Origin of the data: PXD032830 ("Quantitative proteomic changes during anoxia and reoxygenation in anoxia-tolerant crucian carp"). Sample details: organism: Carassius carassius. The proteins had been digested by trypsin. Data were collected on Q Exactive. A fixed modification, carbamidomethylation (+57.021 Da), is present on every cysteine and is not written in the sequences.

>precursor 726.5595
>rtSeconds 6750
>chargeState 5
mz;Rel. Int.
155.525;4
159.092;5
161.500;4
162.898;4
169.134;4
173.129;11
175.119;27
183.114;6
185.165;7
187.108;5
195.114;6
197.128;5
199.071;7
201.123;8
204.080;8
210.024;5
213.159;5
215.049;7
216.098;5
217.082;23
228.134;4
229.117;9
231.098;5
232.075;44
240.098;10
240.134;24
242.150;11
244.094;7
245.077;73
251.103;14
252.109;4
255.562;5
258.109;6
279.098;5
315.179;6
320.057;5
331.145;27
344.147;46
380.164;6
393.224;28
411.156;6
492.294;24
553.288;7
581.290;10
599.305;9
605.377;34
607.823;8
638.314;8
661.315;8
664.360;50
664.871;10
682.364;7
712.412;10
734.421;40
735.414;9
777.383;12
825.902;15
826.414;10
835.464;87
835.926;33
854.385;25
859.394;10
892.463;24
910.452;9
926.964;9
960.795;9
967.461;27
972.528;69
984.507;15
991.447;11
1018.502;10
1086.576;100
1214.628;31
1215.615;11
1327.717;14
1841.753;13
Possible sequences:
#1 ACVIHGTDLKDYSQEQIDEVLQNHTEIVFAR | 99%
Modifications: only the fixed ones
Elemental formula: C157H246N44O53S
Calculated mass: 3627.7628 Da
Matched intensity: 77%
Bonds covered: 19 of 30
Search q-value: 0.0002
Measured neutral mass: 3627.761 Da
Order taken from the database: A1-C2, I4-H5, T7-D8, K10-E15, D18-V20, F29-A30
Ions assigned: y1+ at 175.12 | y3+ at 393.22 | y4+ at 492.29 | y5+ at 605.38 | y6+ at 734.42 | y7+ at 835.46 | y8+ at 972.53 | y9+ at 1086.58 | y10+ at 1214.63 | y10++ at 607.82 | y11+ at 1327.72 | y11++ at 664.36 | y14++ at 835.93 | y15++ at 892.46 | b2+ at 232.08 | b3+ at 331.15 | b5+ at 581.29 | b6+ at 638.31 | b8+ at 854.39 | b9+ at 967.46 | b15++ at 859.39 | y10-NH3++ at 599.31 | a2+ at 204.08 | a5+ at 553.29 | VI-CO internal at 185.17 | TD-H2O internal at 199.07 | DL-CO internal at 201.12 | VI internal at 213.16 | SQ internal at 216.10 | TD internal at 217.08 | DL internal at 229.12 | TE internal at 231.10 | QE-H2O internal at 240.10 | QI internal at 242.15 | DE internal at 245.08 | YS internal at 251.10 | NH internal at 252.11 | QE internal at 258.11 | DY internal at 279.10 | DEV internal at 344.15